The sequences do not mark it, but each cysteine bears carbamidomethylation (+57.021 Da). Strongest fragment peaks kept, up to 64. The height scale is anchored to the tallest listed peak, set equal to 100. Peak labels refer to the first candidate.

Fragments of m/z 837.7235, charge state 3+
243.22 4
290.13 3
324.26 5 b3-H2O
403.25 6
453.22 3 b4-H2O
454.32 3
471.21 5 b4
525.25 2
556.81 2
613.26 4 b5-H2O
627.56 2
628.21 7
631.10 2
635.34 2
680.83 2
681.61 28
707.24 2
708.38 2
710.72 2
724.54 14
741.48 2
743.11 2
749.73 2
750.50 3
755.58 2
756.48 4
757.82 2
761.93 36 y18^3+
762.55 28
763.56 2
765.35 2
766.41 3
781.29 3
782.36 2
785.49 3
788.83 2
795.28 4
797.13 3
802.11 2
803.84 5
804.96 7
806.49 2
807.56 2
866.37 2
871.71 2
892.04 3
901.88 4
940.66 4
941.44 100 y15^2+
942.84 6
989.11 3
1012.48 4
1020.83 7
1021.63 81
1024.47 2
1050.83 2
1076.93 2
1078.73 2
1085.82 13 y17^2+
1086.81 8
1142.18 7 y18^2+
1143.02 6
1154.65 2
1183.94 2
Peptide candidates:
1. EVLECPICM[Oxidation]ESFTEEQLRPK, 90%
Chemical formula: C106H171N27O37S3 | Precursor mass error: -0.2 ppm | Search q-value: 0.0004 | Protein: E3 ubiquitin-protein ligase TRIM32 (TRIM32, Q13049)

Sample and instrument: The biological material was derived from Homo sapiens. Enzymatic digestion was performed using trypsin. MS2 spectra: CID, acquired on LTQ Orbitrap Elite. Fragments were measured at unit resolution, so match them within 0.5 m/z.